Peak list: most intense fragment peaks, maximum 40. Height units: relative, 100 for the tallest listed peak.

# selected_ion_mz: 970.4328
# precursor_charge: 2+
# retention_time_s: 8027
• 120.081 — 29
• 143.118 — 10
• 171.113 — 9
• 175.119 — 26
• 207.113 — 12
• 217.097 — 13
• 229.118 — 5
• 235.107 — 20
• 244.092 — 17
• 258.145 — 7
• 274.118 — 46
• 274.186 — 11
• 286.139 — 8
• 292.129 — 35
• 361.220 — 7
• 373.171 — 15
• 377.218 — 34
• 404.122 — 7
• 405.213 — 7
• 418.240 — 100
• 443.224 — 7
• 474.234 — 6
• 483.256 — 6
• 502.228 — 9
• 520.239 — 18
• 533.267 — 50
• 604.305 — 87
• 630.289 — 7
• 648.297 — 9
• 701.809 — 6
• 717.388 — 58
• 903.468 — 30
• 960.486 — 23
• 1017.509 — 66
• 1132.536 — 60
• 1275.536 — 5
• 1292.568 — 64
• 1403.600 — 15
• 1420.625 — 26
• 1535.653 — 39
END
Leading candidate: FSGLDQC[Carbamidomethyl]DGGWLADGSVR
Estimated probability: 99%
Elemental formula: C82H122N24O29S
Theoretical neutral mass: 1938.8530 Da
Mass error: -1.0 ppm
Intensity explained: 98%
Bond coverage: 16 of 17
Source protein: Hyaluronan and proteoglycan link protein 2 (HAPLN2, Q9GZV7)
Order not fixed by the main ion series: F1-S2
Labelled peaks: 120.081 [immonium F], 143.118 [GL-CO internal], 171.113 [GL internal], 175.119 [y1], 207.113 [a2], 217.097 [b2-H2O], 229.118 [LD internal], 235.107 [b2], 244.092 [DQ internal], 258.145 [SGL internal], 274.118 [b3-H2O], 274.186 [y2], 286.139 [GLD internal], 292.129 [b3], 361.220 [y3], 373.171 [SGLD internal], 377.218 [a4], 404.122 [DQC[Carbamidomethyl] internal], 405.213 [b4], 418.240 [y4], 502.228 [b5-H2O], 520.239 [b5], 533.267 [y5], 604.305 [y6], 630.289 [b6-H2O], 648.297 [b6], 701.809 [y13-H2O++], 717.388 [y7], 903.468 [y8], 960.486 [y9], 1017.509 [y10], 1132.536 [y11], 1275.536 [y12-NH3], 1292.568 [y12], 1403.600 [y13-NH3], 1420.625 [y13], 1535.653 [y14]

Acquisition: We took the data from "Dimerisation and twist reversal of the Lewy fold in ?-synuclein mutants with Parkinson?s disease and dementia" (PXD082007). This sample is of Homo sapiens origin. The sample: material: brain; extract: sarkosyl-insoluble fraction; clinical group: Parkinson's disease; method: label-free LC-MS/MS, Q Exactive Plus. Digest: trypsin. The fragmentation method was HCD.